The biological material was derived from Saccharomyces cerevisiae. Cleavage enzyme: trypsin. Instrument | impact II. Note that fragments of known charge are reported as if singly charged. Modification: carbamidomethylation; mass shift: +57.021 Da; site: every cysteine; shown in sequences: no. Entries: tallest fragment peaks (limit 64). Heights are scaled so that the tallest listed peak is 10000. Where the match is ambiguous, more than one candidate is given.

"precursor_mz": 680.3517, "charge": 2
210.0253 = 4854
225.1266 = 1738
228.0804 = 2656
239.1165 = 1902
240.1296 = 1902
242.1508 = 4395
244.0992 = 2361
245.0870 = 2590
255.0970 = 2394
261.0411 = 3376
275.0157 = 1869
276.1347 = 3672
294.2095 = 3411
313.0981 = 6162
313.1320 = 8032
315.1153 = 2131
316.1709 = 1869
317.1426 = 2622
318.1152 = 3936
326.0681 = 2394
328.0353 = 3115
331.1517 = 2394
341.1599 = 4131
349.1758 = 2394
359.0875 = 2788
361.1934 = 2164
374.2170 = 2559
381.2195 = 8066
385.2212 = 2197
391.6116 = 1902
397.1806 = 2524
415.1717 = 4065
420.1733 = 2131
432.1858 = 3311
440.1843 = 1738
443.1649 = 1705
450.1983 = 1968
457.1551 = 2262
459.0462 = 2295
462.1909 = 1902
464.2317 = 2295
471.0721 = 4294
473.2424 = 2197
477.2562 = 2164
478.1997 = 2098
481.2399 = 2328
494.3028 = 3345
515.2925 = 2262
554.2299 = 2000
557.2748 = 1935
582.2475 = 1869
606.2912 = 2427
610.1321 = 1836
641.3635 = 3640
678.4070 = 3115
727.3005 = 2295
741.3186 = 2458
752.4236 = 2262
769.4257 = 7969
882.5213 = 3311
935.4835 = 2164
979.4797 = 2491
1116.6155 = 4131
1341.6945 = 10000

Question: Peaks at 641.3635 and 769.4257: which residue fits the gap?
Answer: The peaks are 128.0622 apart, matching glutamine (Q) with residue mass 128.0586.

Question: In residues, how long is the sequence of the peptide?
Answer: It contains 11 residues.

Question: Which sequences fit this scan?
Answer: QDSFLQFLSFK
Confidence in the match: 99%

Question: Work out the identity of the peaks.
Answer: 244.10 is b2; 381.22 is y3; 385.22 is y6(2+); 478.20 is b4; 494.30 is y4; 515.29 is y8(2+); 641.36 is y5; 769.43 is y6; 882.52 is y7; 979.48 is b8; 1116.62 is y9

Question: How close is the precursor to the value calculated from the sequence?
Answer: Computed m/z 680.3508, giving +1.3 ppm error.